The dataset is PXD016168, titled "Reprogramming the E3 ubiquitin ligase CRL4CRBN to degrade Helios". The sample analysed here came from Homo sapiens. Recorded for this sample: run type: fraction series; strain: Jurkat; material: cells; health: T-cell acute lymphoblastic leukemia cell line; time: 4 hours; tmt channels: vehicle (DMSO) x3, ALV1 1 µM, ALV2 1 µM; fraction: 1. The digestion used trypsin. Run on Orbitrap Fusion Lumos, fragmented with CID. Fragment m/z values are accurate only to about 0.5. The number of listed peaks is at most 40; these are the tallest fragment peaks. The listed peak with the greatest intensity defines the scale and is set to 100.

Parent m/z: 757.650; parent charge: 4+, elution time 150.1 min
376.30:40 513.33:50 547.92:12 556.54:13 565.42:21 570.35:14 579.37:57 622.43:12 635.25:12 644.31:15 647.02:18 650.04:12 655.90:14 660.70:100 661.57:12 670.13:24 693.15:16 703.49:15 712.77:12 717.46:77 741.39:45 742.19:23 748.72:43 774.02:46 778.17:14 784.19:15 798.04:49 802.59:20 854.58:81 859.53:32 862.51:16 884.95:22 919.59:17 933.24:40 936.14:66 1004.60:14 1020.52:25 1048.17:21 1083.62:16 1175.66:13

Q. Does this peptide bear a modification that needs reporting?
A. Yes, record a TMT 6/10/11-plex tag on the N-terminus and a TMT 6/10/11-plex tag on K23.

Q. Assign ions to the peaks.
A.
376.30 y1 +K[TMT6plex]
513.33 y2 +H
862.51 y5 +TTF
655.90 y9 2+
741.39 y11 2+ +GN
798.04 y12 2+ +L
854.58 y13 2+ +L
936.14 y14 2+ +Y
1004.60 y15 2+ +H
670.13 y15 3+
635.25 b4
919.59 b7 +LGN
1020.52 b8 +T
579.37 b9 2+ +H
717.46 b11 2+ +YL
774.02 b12 2+ +L
802.59 b13 2+ +G
859.53 b14 2+ +N
933.24 b15 2+ +F
1048.17 b17 2+ +TE
1083.62 b18 2+ +A
884.95 b22 3+
1175.66 b20-H2O 2+
570.35 y13 3+ or b9-H2O 2+
660.70 y3 or b10 2+

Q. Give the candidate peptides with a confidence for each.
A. [TMT6plex]-AYGNLGNTHYLLGNFTEATTFHK[TMT6plex]
Chance of being right: 0.99

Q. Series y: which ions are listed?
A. y1, y2, y5, y9, y11, y12, y13, y14 and y15.

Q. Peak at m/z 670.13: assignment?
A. What appears at m/z 670.13 is y15 3+, namely the last 15 residues (HYLLGNFTEATTFHK), charge 3+.